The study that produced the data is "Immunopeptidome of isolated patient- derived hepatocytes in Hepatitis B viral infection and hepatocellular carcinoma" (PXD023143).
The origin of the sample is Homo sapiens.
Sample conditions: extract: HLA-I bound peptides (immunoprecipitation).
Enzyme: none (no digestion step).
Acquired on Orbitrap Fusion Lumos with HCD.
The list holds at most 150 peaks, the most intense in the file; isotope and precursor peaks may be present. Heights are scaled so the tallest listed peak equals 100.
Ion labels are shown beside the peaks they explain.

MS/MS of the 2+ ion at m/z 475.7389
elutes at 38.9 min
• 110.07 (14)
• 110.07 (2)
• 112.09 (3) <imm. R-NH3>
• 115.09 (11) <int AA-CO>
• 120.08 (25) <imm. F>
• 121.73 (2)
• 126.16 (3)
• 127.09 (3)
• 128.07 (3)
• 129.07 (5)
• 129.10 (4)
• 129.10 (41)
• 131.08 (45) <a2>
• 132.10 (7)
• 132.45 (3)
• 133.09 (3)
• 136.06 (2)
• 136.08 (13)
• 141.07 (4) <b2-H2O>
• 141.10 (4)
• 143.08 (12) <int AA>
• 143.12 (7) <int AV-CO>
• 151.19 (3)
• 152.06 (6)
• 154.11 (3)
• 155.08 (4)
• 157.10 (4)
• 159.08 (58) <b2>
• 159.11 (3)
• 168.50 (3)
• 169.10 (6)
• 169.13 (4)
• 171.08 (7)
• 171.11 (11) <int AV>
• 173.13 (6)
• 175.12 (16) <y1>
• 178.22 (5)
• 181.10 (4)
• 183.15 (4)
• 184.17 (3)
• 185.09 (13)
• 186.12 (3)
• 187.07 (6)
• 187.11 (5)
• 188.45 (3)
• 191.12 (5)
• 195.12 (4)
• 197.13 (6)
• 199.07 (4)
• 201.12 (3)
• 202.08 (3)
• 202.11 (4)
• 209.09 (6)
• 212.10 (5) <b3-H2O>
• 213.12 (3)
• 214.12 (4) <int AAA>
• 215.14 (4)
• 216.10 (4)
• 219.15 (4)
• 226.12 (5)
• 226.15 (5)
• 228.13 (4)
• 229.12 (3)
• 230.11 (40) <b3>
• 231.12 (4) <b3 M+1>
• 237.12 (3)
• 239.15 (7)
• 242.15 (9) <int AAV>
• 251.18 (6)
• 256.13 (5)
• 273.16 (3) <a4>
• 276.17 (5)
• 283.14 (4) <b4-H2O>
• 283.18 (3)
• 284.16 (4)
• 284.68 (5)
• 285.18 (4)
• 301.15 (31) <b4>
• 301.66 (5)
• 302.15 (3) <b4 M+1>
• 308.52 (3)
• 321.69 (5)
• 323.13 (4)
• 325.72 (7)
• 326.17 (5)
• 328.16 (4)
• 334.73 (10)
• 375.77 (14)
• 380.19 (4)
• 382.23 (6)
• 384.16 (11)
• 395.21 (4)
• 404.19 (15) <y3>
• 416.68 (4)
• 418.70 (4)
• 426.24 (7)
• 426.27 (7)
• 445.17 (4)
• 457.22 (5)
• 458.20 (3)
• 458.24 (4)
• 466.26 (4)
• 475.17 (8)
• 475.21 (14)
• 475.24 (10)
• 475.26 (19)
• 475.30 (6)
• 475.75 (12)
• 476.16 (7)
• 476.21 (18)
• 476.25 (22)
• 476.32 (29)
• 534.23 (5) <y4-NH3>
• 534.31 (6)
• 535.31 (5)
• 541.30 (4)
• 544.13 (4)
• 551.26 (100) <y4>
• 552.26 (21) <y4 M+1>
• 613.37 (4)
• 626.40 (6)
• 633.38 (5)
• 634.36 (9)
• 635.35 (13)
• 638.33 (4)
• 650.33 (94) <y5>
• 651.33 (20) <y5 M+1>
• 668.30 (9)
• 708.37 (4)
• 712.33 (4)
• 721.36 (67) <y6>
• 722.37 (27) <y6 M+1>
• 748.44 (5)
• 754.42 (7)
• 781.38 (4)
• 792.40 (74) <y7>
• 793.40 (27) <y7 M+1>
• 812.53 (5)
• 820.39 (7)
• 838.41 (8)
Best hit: SAAAVFNDR (99%)
Modifications: none; Elemental formula: C40H63N13O14; Theoretical neutral mass: 949.4617 Da; Precursor mass error: +1.6 ppm; Explained intensity: 52%; Cleavages seen: 6 of 8; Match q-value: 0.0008; Protein match: E3 ubiquitin-protein ligase RNF213 (RNF213, Q63HN8); Location: 1975-1983; Species: Homo sapiens; Neutral mass: 949.463 Da; Residues the ladder does not order: S1-A2, N7-D8